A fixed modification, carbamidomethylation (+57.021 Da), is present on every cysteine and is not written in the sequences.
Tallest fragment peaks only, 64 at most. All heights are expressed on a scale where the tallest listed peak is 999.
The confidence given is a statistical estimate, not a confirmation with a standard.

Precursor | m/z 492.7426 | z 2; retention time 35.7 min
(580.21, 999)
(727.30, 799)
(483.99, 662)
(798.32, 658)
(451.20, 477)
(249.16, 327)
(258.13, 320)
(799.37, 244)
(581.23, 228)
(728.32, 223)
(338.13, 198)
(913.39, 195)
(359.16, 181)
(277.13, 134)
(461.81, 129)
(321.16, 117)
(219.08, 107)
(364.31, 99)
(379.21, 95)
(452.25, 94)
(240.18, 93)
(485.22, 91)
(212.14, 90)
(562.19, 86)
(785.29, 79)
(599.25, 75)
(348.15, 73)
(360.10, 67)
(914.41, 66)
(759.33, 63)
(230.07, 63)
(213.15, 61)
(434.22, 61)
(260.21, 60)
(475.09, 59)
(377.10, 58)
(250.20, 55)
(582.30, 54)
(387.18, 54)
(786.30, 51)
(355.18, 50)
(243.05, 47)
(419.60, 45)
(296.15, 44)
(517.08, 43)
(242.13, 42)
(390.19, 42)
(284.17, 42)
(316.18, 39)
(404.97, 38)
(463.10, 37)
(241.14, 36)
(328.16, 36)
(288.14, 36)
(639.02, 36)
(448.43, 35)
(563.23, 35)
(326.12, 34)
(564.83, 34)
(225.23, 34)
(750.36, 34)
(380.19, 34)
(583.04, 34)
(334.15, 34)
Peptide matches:
- ADAFELYR: 99%
Modified residues: none
Calculated mass: 983.4712 Da
Explained intensity: 68%
Bond coverage: 6 of 7
Neutral mass: 983.471 Da
Order taken from the database: Y7-R8
Fragment ions:
- 338.13: y2+
- 451.20: y3+
- 580.21: y4+
- 727.30: y5+
- 364.31: y5++
- 798.32: y6+
- 913.39: y7+
- 258.13: b3+
- 321.16: y2-NH3+
- 434.22: y3-NH3+
- 562.19: y4-H2O+
- 240.18: b3-H2O+
- 387.18: b4-H2O+
- 230.07: a3+
- 377.10: a4+
- 483.99: precursor-H2O++
- 452.25: y3+ M+1
- 581.23: y4+ M+1
- 728.32: y5+ M+1
- 799.37: y6+ M+1
- 914.41: y7+ M+1

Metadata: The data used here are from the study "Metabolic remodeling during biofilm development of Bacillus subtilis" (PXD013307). Species: Bacillus subtilis subsp. subtilis NCIB 3610 = ATCC 6051 = DSM 10. Recorded for this sample: strain: NCIB 3610; material: pellicle biofilm cells; time: 28 h. Proteolysis was carried out with trypsin. Fragmentation by HCD. MS2 resolution: low (0.5 m/z tolerance).